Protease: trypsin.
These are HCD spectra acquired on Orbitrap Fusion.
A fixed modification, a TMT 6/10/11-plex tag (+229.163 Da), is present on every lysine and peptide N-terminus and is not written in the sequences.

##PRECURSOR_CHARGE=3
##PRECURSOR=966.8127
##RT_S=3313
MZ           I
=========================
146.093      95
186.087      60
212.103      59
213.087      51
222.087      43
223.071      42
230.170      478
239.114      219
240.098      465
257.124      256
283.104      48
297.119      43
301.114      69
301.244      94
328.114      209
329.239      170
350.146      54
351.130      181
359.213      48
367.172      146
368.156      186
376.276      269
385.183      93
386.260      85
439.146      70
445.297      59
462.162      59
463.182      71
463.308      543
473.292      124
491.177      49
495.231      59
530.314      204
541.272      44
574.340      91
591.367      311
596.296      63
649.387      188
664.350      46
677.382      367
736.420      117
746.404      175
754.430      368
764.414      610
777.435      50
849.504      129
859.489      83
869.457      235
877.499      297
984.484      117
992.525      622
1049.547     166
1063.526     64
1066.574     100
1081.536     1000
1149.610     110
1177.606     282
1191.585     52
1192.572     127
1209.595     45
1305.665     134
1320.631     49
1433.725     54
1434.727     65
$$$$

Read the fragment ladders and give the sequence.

Precursor m/z 966.8127, charge 3+, neutral mass 2897.416 Da.

y series, read from the C-terminus, starting from water plus a proton (19.018):
y1 376.276: +357.258 = K(+229.16)
y2 463.308: +87.032 = S
y3 591.367: +128.059 = Q
y4 754.430: +163.063 = Y
y5 869.457: +115.027 = D
y6 984.484: +115.027 = D
y7 1081.536: +97.052 = P
y8 1209.595: +128.059 = Q
The last y ion falls 1688.83 short of MH+, which corresponds to a stretch of undetermined residues

b series (read from the N-terminus; start 1.007, a proton):
b1 329.239: +328.232 = V with the terminal +229.16
b2 386.260: +57.021 = G
b3 473.292: +87.032 = S
b4 530.314: +57.022 = G
b5 677.382: +147.068 = F
b6 764.414: +87.032 = S
b7 877.499: +113.085 = L/I
b8 992.525: +115.026 = D
b9 1049.547: +57.022 = G
b10 1177.606: +128.059 = Q
b11 1305.665: +128.059 = Q
b12 1433.725: +128.060 = Q

Joining the ladders at b 1433.725 and y 1209.595: 256.11 = maybe Q + Q

These steps get as far as VGSGFSLDGQQQ<gap 256.11>QPDDYQSK, leaving the gaps open. Read L as L or I.

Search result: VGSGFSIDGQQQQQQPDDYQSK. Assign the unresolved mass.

QQ weighs 256.117, for the gap of 256.11.
The peptide's calculated mass is 2897.420 Da.

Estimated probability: 99%
Assignments:
- 376.276: y1
- 463.308: y2
- 591.367: y3
- 754.430: y4
- 869.457: y5
- 984.484: y6
- 1081.536: y7
- 541.272: y7^2
- 1209.595: y8
- 329.239: b1
- 386.260: b2
- 473.292: b3
- 530.314: b4
- 677.382: b5
- 764.414: b6
- 877.499: b7
- 992.525: b8
- 1049.547: b9
- 1177.606: b10
- 1305.665: b11
- 1433.725: b12
- 574.340: y3-NH3
- 736.420: y4-H2O
- 1063.526: y7-H2O
- 1191.585: y8-H2O
- 1192.572: y8-NH3
- 596.296: y8-H2O^2
- 1320.631: y9-NH3
- 746.404: b6-H2O
- 859.489: b7-H2O
- 301.244: a1
- 445.297: a3
- 649.387: a5
- 849.504: a7
- 1149.610: a10
- 186.087: int GQ
- 213.087: int PD
- 257.124: int QQ
- 301.114: int DGQ
- 328.114: int PDD
- 385.183: int QQQ
- 491.177: int PDDY
- 230.170: cleaved tag
- 1434.727: b12 isotope